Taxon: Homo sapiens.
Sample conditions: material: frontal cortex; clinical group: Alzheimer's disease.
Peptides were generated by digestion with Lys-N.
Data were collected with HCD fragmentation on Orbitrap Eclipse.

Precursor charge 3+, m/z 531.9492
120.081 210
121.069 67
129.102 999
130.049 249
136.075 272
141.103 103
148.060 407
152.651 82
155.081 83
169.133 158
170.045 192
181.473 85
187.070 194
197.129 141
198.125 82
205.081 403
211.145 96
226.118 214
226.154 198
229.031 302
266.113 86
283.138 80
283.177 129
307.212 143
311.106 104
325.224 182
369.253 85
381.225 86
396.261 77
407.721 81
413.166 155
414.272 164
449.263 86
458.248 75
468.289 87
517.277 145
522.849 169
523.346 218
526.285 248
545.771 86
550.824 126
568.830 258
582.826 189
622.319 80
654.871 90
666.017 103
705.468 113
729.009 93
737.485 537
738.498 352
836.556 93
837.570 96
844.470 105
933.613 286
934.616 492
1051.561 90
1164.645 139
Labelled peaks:
m/z 148.060: y1
m/z 205.081: y2
m/z 1051.561: b9
m/z 526.285: b9(2+)
m/z 1164.645: b10
m/z 582.826: b10(2+)
m/z 130.049: y1-18
m/z 187.070: y2-18
m/z 413.166: y4-17
m/z 141.103: b3-18(2+)
m/z 517.277: b9-18(2+)
m/z 283.138: internal PQG
m/z 136.075: immonium Y
Interpretation: KGIKQVYM[Oxidation]SLPQGE (90%)
Chemical formula: C70H116N18O22S
Calculated monoisotopic mass: 1592.8232 Da
Precursor error: +1.6 ppm
Bond coverage: 4 of 13
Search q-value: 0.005
Residues whose order the peaks leave open: K1-S9, P11-Q12
Likely co-fragmented peptide: KPVPLIGPKL (2+, m/z 531.36): b2 226.154, b3 325.224, y4 414.272, b7 705.468, y8 836.556, y9 933.613